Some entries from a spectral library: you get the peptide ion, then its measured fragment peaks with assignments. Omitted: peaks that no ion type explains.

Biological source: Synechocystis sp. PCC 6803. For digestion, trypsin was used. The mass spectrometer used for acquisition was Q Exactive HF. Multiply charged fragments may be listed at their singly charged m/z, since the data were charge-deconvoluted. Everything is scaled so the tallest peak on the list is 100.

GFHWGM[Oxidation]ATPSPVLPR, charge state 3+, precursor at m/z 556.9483
1. 765.4615 [100] "y7"
2. 581.3772 [58] "y5"
3. 342.1562 [18] "b3"
4. 668.4096 [13] "y6"
5. 110.0716 [13] "Imm-H"
6. 175.1189 [11] "y1"
7. 385.2552 [11] "y3"
8. 291.1919 [10] "y5²⁺"
9. 159.0918 [7] "Imm-W"
10. 272.1724 [7] "y2"
11. 120.0809 [6] "Imm-F"
12. 528.2346 [5] "b4"
13. 732.2928 [5] "b6"
14. 484.3236 [5] "y4"
15. 747.4495 [5] "y7-H2O"
16. 324.1454 [5] "b3-H2O"
Reliability: very strong

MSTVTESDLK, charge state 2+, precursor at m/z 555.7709
1. 692.3442 [100] "y6"
2. 104.0531 [78] "Imm-M"
3. 129.1021 [69] "y1-H2O"
4. 147.1125 [59] "y1"
5. 892.4611 [51] "y8"
6. 260.1967 [50] "y2"
7. 979.4919 [44] "y9"
8. 302.1163 [34] "b3-H2O"
9. 130.0863 [29] "y1-NH3"
10. 191.0847 [28] "a2"
11. 173.1282 [28] "internal TV-CO"
12. 791.4135 [17] "y7"
13. 201.1228 [15] "internal TV"
14. 219.0793 [15] "b2"
15. 231.0977 [12] "internal TE"
16. 591.2967 [10] "y5"
Reliability: very strong